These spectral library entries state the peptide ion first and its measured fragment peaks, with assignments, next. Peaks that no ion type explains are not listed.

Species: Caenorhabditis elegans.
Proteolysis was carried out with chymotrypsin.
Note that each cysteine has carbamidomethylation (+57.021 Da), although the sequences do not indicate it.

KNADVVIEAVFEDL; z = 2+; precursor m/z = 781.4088
peak 132.102 I=25 <y1>
peak 392.147 I=35 <int. FED>
peak 429.208 I=24 <b4>
peak 435.241 I=56 <b8^2+>
peak 627.347 I=60 <b6>
peak 740.431 I=39 <b7>
peak 869.474 I=57 <b8>
peak 940.513 I=100 <b9>
peak 1039.585 I=46 <b10>
Confidence: 0.99

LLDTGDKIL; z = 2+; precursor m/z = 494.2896
peak 132.102 I=11 <y1>
peak 199.181 I=100 <a2>
peak 227.176 I=23 <b2>
peak 245.187 I=5 <y2>
peak 256.093 I=7 <int. DTG-H2O>
peak 274.104 I=6 <int. DTG>
peak 301.151 I=8 <int. GDK>
peak 342.203 I=5 <b3>
peak 357.215 I=4 <int. DKI>
peak 373.282 I=5 <y3>
peak 389.131 I=27 <int. DTGD>
peak 402.200 I=13 <int. TGDK>
peak 545.333 I=7 <y5>
peak 615.302 I=4 <b6>
peak 646.378 I=11 <y6>
peak 725.389 I=6 <b7-H2O>
peak 743.395 I=17 <b7>
peak 761.407 I=23 <y7>
peak 874.490 I=6 <y8>
Confidence: 0.90
Next best: LLSNSDLLL (0.05)

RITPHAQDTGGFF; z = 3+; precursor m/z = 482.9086
peak 166.086 I=100 <y1>
peak 200.103 I=4 <int. AQ>
peak 205.097 I=44 <int. GF>
peak 216.098 I=9 <int. TGG>
peak 235.119 I=4 <int. PH>
peak 253.166 I=4 <b2-NH3>
peak 313.155 I=6 <y2>
peak 331.124 I=5 <int. DTGG>
peak 371.240 I=24 <b3>
peak 510.766 I=6 <b9^2+>
peak 577.357 I=35 <a5>
peak 605.352 I=74 <b5>
peak 648.390 I=20 <a6>
peak 676.388 I=49 <b6>
peak 776.453 I=9 <a7>
peak 804.447 I=35 <b7>
peak 901.466 I=4 <b8-H2O>
peak 919.474 I=45 <b8>
peak 1002.511 I=20 <b9-H2O>
peak 1059.533 I=23 <b10-H2O>
peak 1077.544 I=27 <b10>
peak 1106.567 I=19 <a11>
peak 1116.553 I=6 <b11-H2O>
peak 1134.562 I=39 <b11>
Confidence: 0.99

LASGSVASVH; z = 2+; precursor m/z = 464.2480
peak 110.071 I=16 <immonium H>
peak 145.061 I=6 <int. SG>
peak 156.077 I=100 <y1>
peak 157.134 I=90 <a2>
peak 159.077 I=6 <int. AS>
peak 159.113 I=6 <int. SV-CO>
peak 185.129 I=48 <b2>
peak 187.108 I=6 <int. SV>
peak 214.082 I=8 <int. SGS-H2O>
peak 232.093 I=9 <int. SGS>
peak 237.135 I=5 <y2-H2O>
peak 240.134 I=7 <int. SVA-H2O>
peak 255.145 I=30 <y2>
peak 258.145 I=7 <int. SVA>
peak 303.130 I=3 <int. ASGS>
peak 315.167 I=3 <int. GSVA>
peak 331.162 I=6 <int. SGSV>
peak 342.177 I=29 <y3>
peak 363.183 I=4 <y8-H2O^2+>
peak 395.204 I=5 <y4-H2O>
peak 413.215 I=45 <y4>
peak 512.283 I=12 <y5>
peak 599.316 I=9 <y6>
peak 638.327 I=4 <y7-H2O>
peak 656.337 I=11 <y7>
peak 725.358 I=5 <y8-H2O>
peak 743.369 I=21 <y8>
peak 796.396 I=5 <y9-H2O>
peak 814.406 I=10 <y9>
Confidence: 0.99

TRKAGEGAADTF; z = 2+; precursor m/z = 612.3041
peak 120.081 I=10 <immonium F>
peak 129.066 I=3 <int. AG>
peak 166.087 I=22 <y1>
peak 187.072 I=6 <int. GE>
peak 189.087 I=8 <int. DT-CO>
peak 200.103 I=2 <int. GAA>
peak 217.082 I=12 <int. DT>
peak 241.130 I=7 <b2-NH3>
peak 244.093 I=3 <int. GEG>
peak 249.124 I=7 <y2-H2O>
peak 258.109 I=2 <int. AGE>
peak 258.157 I=5 <b2>
peak 267.135 I=25 <y2>
peak 270.109 I=2 <int. ADT-H2O>
peak 288.120 I=4 <int. ADT>
peak 315.131 I=3 <int. AGEG>
peak 322.181 I=2 <b6^2+>
peak 364.151 I=10 <y3-H2O>
peak 386.252 I=3 <b3>
peak 435.188 I=3 <y4-H2O>
peak 457.289 I=5 <b4>
peak 514.311 I=4 <b5>
peak 615.359 I=5 <a6>
peak 643.353 I=16 <b6>
peak 672.380 I=2 <a7>
peak 682.365 I=3 <b7-H2O>
peak 700.375 I=13 <b7>
peak 743.417 I=35 <a8>
peak 753.402 I=9 <b8-H2O>
peak 771.412 I=36 <b8>
peak 814.455 I=40 <a9>
peak 824.440 I=7 <b9-H2O>
peak 842.449 I=33 <b9>
peak 929.481 I=2 <a10>
peak 939.466 I=7 <b10-H2O>
peak 957.476 I=100 <b10>
peak 1030.530 I=7 <a11>
peak 1040.514 I=12 <b11-H2O>
peak 1058.524 I=10 <b11>
Confidence: 0.99

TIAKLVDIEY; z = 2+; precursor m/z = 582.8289
peak 136.076 I=44 <immonium Y>
peak 182.081 I=84 <y1>
peak 185.129 I=6 <int. IA>
peak 187.144 I=100 <a2>
peak 197.129 I=6 <b2-H2O>
peak 200.140 I=19 <int. AK>
peak 215.139 I=39 <b2>
peak 229.119 I=7 <int. DI>
peak 243.134 I=9 <int. IE>
peak 268.166 I=9 <b3-H2O>
peak 286.177 I=8 <b3>
peak 293.114 I=55 <y2-H2O>
peak 313.224 I=8 <int. IAK>
peak 328.187 I=13 <int. LVD>
peak 358.161 I=6 <int. DIE>
peak 414.272 I=10 <b4>
peak 441.272 I=5 <int. LVDI>
peak 456.283 I=9 <int. KLVD>
peak 457.231 I=6 <int. VDIE>
peak 509.346 I=15 <b5-H2O>
peak 527.357 I=20 <b5>
peak 626.425 I=18 <b6>
peak 741.451 I=50 <b7>
peak 950.519 I=7 <y8>
Confidence: 0.99